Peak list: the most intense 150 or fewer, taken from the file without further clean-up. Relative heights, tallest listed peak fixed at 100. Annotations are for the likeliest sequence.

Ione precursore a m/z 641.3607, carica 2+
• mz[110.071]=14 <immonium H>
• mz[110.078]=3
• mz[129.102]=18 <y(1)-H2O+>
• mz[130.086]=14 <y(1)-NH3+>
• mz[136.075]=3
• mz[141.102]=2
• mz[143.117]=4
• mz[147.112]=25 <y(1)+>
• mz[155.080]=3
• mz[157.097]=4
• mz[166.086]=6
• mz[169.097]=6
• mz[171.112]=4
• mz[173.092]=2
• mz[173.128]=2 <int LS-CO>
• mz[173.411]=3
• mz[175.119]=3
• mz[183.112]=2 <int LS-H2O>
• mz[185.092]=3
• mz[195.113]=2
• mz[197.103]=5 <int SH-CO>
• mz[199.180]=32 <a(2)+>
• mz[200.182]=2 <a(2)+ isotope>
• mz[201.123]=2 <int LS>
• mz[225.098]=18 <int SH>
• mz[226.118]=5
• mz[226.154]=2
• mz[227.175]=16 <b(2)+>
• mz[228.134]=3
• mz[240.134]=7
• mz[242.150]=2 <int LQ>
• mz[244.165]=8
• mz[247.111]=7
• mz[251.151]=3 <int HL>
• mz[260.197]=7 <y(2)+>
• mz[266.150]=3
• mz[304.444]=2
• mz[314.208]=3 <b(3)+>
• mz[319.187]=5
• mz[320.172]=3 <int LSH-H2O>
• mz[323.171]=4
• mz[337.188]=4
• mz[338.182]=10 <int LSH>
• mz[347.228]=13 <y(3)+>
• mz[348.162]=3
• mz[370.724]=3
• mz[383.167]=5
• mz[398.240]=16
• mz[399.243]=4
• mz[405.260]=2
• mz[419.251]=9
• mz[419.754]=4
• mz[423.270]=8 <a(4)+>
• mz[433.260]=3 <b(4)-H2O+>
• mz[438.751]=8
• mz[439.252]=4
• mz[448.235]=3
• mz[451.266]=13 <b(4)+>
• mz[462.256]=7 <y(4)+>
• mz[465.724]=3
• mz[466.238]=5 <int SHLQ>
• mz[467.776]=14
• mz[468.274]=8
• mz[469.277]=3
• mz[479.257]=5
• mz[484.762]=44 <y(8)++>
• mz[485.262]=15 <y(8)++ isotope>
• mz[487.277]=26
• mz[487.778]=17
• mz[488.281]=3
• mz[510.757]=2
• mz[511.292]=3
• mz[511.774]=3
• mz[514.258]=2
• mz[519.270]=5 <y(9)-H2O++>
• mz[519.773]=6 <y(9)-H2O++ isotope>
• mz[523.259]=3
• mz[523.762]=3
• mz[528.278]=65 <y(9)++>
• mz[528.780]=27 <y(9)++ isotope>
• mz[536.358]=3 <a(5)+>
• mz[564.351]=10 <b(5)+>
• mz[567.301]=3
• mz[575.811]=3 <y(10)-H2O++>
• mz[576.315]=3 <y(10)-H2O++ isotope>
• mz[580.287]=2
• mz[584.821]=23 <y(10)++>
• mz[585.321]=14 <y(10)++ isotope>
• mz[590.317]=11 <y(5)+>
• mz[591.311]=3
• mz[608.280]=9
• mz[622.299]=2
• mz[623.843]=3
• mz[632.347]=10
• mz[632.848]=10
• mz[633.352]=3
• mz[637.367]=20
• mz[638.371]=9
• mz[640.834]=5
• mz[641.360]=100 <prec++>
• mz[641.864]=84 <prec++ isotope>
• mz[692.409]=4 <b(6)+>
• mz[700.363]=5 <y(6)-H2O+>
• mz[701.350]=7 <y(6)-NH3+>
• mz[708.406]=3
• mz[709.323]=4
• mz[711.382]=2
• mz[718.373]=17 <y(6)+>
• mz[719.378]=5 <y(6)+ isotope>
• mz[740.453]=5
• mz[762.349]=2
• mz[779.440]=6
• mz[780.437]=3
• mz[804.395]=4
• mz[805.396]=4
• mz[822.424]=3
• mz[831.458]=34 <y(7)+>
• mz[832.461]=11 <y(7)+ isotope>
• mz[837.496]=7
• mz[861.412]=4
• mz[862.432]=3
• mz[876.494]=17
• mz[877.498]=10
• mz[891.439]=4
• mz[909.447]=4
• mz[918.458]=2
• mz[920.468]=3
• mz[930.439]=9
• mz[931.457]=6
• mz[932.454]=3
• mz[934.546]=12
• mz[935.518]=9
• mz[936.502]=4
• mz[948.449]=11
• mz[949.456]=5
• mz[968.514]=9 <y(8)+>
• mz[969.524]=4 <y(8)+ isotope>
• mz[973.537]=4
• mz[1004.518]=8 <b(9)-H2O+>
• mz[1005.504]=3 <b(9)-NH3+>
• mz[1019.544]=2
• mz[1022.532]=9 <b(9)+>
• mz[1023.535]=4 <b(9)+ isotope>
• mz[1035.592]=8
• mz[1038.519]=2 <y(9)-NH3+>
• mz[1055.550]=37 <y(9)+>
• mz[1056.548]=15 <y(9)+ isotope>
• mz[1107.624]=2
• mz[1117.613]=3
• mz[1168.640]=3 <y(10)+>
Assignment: ILSHLQQDSLK
Confidence: 0.99
Mods: none | Elemental formula: C56H96N16O18 | Explained intensity: 62% | Cleavages seen: 10 of 10 | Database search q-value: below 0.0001 | Source protein: Probable ATP-dependent RNA helicase DDX56 (DDX56, Q9NY93) | Residues: 145-155 | Organism: Homo sapiens | Precursor neutral mass: 1280.707 Da
Likely also present: GSTHPQPGVSPPAAPAAPGPK, charge 3, m/z 641.00; its peaks: y(2)+ 244.17, b(4)+ 383.17, y(4)+ 398.24, y(5)+ 469.28, b(6)+ 608.28, y(7)+ 637.37, y(8)+ 708.41, b(8)+ 762.35, y(9)+ 779.44, y(10)+ 876.49, b(10)+ 948.45

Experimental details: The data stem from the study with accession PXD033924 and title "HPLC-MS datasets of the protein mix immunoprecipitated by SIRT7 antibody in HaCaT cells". The sample originates from Homo sapiens. Recorded for this sample: strain: HaCaT; material: keratinocyte cell lysate; medium: DMEM with 10% fetal bovine serum. Protein digestion was performed with trypsin. The peptide ions were fragmented by HCD; the mass spectrometer was Orbitrap Fusion.